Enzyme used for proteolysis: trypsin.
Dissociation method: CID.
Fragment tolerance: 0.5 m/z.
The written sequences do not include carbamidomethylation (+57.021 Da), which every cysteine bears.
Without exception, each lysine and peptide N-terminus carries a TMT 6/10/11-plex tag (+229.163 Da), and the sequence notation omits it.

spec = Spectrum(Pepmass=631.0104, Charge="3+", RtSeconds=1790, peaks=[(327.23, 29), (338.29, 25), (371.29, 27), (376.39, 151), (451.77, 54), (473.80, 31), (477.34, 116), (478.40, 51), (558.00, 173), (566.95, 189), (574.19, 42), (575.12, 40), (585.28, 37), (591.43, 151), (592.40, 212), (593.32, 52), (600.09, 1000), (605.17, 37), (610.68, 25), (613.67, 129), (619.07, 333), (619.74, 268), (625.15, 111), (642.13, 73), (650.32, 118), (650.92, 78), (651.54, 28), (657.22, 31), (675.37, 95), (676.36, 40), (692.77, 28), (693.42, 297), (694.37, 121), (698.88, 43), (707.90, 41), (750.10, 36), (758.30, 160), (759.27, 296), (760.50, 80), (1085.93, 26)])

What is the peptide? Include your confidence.
LNQSSPDNLTDTK
Certainty: 99%
Could also be: none close

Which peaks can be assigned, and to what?
376.39 (y1+) | 451.77 (y6-H2O++) | 477.34 (y2+) | 478.40 (y2+ M+1) | 558.00 (y8-H2O++) | 566.95 (y8++) | 585.28 (b3+) | 592.40 (y3+) | 593.32 (y3+ M+1) | 600.09 (b9++) | 625.15 (precursor-H2O+++) | 650.32 (b10++) | 675.37 (y4-H2O+) | 693.42 (y4+) | 694.37 (y4+ M+1) | 698.88 (b11-H2O++) | 707.90 (b11++) | 758.30 (b12++)

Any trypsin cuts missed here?
Count: 0.

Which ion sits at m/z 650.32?
You are looking at b10++ at m/z 650.32, which corresponds to the first 10 residues (LNQSSPDNLT), charge 2+.